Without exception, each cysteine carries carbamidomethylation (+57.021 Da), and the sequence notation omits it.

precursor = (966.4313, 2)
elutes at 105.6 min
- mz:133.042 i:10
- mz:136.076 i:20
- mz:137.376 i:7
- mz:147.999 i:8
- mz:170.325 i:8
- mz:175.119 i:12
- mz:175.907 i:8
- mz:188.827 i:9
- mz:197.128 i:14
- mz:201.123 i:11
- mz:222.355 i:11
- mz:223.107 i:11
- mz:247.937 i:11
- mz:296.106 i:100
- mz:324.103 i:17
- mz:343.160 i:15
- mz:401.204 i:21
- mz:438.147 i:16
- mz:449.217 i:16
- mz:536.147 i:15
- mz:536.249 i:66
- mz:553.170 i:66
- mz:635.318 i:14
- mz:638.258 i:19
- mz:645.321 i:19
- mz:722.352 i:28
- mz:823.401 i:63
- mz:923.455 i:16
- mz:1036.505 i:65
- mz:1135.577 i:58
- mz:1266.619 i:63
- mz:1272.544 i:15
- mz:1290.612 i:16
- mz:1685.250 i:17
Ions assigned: 449.217 y4+, 536.249 y5+, 635.318 y6+, 722.352 y7+, 823.401 y8+, 1036.505 y10+, 1135.577 y11+, 1266.619 y12+, 324.103 b2+, 438.147 b3+, 553.170 b4+, 536.147 b4-NH3+, 133.042 a1+, 296.106 a2+, 201.123 int. VT, 343.160 int. NDL, 136.076 immonium Y
Best match: CYNDLMVNVTSVSNMGK - probable
Mass error: -5.5 ppm
Bond coverage: 11 of 16

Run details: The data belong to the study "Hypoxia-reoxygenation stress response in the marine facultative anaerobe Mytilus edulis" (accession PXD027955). This sample is of Mytilus edulis origin. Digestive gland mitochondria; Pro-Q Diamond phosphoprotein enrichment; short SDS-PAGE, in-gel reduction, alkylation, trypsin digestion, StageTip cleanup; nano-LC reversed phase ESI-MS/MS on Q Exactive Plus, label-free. Recorded for this sample: material: digestive gland mitochondria; extract: phosphoprotein enrichment; treatment: hypoxia-reoxygenation (10 min anoxia, 15 min reoxygenation). Protein cleavage by trypsin.